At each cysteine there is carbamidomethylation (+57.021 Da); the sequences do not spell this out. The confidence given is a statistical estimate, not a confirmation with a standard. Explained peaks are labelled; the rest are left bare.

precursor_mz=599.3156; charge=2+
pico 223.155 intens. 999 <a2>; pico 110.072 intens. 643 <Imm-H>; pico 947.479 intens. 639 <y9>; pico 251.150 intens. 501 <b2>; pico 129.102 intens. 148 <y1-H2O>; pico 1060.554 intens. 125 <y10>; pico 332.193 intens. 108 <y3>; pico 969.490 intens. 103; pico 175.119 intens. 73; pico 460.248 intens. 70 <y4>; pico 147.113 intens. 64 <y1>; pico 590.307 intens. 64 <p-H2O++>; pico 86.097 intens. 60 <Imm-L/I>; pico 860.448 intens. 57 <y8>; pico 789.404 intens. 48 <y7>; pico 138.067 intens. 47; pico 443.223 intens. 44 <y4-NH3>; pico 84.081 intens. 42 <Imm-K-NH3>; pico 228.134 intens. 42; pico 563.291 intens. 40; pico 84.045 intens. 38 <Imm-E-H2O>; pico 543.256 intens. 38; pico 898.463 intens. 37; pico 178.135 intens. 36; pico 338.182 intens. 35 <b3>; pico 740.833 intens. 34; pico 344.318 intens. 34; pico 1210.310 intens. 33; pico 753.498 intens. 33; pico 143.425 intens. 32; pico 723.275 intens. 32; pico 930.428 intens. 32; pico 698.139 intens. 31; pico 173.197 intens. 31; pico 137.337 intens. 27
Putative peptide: HISASLEQGQK
Match confidence: 99%
Calculated mass: 1196.6149 Da
Precursor mass error: +1.4 ppm
Share of listed intensity explained: 83%
Taxon: Toxoplasma gondii
Residues the ladder does not order: S5-E7, G9-Q10

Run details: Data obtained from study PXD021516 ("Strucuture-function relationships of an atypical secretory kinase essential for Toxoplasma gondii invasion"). The biological source of the sample is Toxoplasma gondii GT1. Proteins were digested with trypsin. These spectra were measured on Q Exactive Plus.